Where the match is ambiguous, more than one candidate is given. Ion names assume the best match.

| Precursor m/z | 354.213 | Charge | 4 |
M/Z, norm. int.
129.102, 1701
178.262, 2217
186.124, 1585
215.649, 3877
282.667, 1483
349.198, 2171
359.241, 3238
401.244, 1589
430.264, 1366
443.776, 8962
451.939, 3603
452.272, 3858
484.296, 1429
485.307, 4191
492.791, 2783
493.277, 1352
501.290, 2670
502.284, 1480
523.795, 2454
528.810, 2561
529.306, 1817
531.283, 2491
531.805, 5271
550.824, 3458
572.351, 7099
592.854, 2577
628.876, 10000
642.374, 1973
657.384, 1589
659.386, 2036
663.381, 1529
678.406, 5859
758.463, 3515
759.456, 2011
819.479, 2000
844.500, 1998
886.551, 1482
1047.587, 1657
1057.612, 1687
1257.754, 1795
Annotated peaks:
y3²⁺ +VRR	215.649
y7²⁺	430.264
z4	529.306
z5 +K	657.384
z9²⁺	528.810
z10²⁺ +K	592.854
c3 +NVK	359.241
c5 +NV	572.351
c6 +S	659.386
c7 +V	758.463
c8 +K	886.551
c8²⁺	443.776
c9²⁺ +D	501.290
c10²⁺ +V	550.824
c11²⁺ +R	628.876
z7+H	844.500
z9+H	1057.612
a2	186.124
Possible identities:
1) NVKNVSVKDVRR - 99%
Modifications: none
Formula: C59H108N22O18
Share of listed intensity explained: 53%
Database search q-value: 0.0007
Species: Homo sapiens
Order not fixed by the main ion series: N1-V2, N4-V5

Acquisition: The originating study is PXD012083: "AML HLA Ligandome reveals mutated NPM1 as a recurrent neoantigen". Sample from Homo sapiens. Experimental condition: clinical group: acute myeloid leukemia; extract: HLA-bound peptides (immunoprecipitation). Undigested sample; no protease applied. Peptide fragmentation: EThcD.